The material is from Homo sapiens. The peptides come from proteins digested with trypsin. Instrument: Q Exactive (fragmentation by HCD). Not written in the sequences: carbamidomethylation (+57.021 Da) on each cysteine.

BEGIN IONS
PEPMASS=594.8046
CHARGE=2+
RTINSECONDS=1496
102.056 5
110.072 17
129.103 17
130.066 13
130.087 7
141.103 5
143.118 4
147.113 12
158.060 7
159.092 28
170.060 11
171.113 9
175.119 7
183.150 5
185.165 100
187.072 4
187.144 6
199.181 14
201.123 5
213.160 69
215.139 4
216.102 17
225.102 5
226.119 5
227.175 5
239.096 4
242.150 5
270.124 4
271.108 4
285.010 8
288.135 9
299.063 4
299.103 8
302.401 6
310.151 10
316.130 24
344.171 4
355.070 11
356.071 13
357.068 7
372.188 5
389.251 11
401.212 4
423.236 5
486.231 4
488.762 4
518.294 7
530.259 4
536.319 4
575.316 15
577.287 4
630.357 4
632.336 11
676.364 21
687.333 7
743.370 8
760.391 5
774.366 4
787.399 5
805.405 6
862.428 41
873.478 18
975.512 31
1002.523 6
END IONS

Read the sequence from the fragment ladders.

Neutral precursor mass: 1187.595 Da, from m/z 594.8046 at charge 2+.

y ions: C-terminus first, starting mass water plus a proton (19.018):
y1 147.113: +128.095 = K
y? 389.251: +242.138 = a gap consistent with E + L/I, or K + N
y? 518.294: +129.043 = E
y? 632.336: +114.042 = N
y? 760.391: +128.055 = Q
y? 873.478: +113.087 = L/I
y? 1002.523: +129.045 = E
MH+ exceeds the last y ion by 186.08, corresponding to W

Combined: WELQNE[242.138]K. These steps give only the mass of each gap. Mass does not tell L from I, so L stands for either.

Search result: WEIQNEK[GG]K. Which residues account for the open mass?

Gap 242.138 -> K[GG] (242.138)
Peptide mass: 1187.593 Da (calculated).

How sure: 0.99
Annotation: [(147.113, "y1"), (389.251, "y2"), (518.294, "y3"), (632.336, "y4"), (760.391, "y5"), (873.478, "y6"), (1002.523, "y7"), (316.130, "b2"), (129.103, "y1-H2O"), (130.087, "y1-NH3"), (743.370, "y5-NH3"), (372.188, "y5-NH3^2+"), (288.135, "a2"), (486.231, "internal NEK[GG]"), (102.056, "E immonium"), (159.092, "W immonium")]